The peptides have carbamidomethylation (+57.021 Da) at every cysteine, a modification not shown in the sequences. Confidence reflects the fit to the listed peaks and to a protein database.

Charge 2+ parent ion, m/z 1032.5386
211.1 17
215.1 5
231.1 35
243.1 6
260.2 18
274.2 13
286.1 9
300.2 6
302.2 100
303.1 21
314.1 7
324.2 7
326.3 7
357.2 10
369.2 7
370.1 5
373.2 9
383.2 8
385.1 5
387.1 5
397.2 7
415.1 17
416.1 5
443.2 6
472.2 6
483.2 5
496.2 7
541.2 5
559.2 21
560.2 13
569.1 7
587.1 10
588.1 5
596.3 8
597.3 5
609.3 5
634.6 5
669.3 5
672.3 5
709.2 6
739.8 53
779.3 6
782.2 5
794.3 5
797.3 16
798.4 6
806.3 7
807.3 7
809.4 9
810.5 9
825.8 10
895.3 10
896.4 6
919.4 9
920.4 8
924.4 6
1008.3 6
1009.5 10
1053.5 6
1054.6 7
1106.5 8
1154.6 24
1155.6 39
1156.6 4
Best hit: DDALGDPLITEDHIWLLK
Est. probability: 99%
Mods: none; Monoisotopic mass: 2063.0575 Da; Intensity explained: 56%; Backbone bonds with an ion: 13 of 17; Species: Bacillus subtilis
Interpreted peaks: 231.1 b2 | 243.1 y2-NH3 | 260.2 y2 | 274.2 a3 | 302.2 b3 | 373.2 y3 | 387.1 a4 | 397.2 b4-H2O | 415.1 b4 | 416.1 b4 M+1 | 472.2 b5 | 559.2 y4 or a6 | 569.1 b6-H2O | 587.1 b6 | 588.1 b6 M+1 | 634.6 y10^2 | 672.3 y5 | 739.8 y12^2 | 779.3 b8-H2O | 797.3 b8 | 798.4 b8 M+1 | 809.4 y6 | 825.8 y14^2 | 924.4 y7 | 1053.5 y8 | 1154.6 y9

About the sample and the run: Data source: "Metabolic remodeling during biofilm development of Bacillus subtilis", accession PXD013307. The specimen is from Bacillus subtilis subsp. subtilis NCIB 3610 = ATCC 6051 = DSM 10. Sample details: strain: NCIB 3610; material: pellicle biofilm cells; time: 32 h. Proteins were proteolysed with trypsin. The experiment used HCD for fragmentation. Fragment tolerance: 0.5 m/z.